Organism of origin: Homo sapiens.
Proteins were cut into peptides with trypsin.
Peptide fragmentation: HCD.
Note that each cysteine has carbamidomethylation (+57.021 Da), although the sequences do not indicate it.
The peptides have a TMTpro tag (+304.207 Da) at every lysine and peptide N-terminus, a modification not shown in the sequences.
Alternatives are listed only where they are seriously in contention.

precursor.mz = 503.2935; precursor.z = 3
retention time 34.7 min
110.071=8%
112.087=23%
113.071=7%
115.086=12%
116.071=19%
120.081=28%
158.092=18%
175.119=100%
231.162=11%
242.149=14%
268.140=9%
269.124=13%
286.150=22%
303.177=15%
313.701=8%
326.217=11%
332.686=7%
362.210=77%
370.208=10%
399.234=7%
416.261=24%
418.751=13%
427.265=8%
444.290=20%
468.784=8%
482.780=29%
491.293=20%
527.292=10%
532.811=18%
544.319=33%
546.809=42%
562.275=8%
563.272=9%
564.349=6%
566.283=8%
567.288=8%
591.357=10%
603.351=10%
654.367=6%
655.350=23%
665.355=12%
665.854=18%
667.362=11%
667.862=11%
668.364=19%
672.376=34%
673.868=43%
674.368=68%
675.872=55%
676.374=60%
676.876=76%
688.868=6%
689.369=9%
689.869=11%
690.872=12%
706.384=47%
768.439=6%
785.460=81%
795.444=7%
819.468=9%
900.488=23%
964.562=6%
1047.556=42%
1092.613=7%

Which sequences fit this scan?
{"RFDLQQLQR": "99%"}

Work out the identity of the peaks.
112.087 = immonium R-NH3, 120.081 = immonium F, 158.092 = y1-NH3, 175.119 = y1, 231.162 = b1^2+, 242.149 = internal LQ, 286.150 = y2-NH3, 303.177 = y2, 362.210 = b3^2+, 370.208 = internal LQQ, 399.234 = y3-NH3, 416.261 = y3, 418.751 = b4^2+, 482.780 = b5^2+, 527.292 = y4-NH3, 544.319 = y4, 546.809 = b6^2+, 591.357 = b2-NH3, 603.351 = b7^2+, 655.350 = y5-NH3, 672.376 = y5, 706.384 = b3-NH3, 768.439 = y6-NH3, 785.460 = y6, 819.468 = b4-NH3, 900.488 = y7, 964.562 = b5, 1047.556 = y8, 1092.613 = b6

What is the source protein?
Protein CASP (CUX1, Q13948), residues 14 to 22.

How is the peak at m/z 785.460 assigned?
Peak m/z 785.460 -> y6: the last 6 residues (LQQLQR), charge 1+.

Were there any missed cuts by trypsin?
The sequence shows 1: after R1.

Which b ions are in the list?
b1, b3, b4, b5, b6 and b7.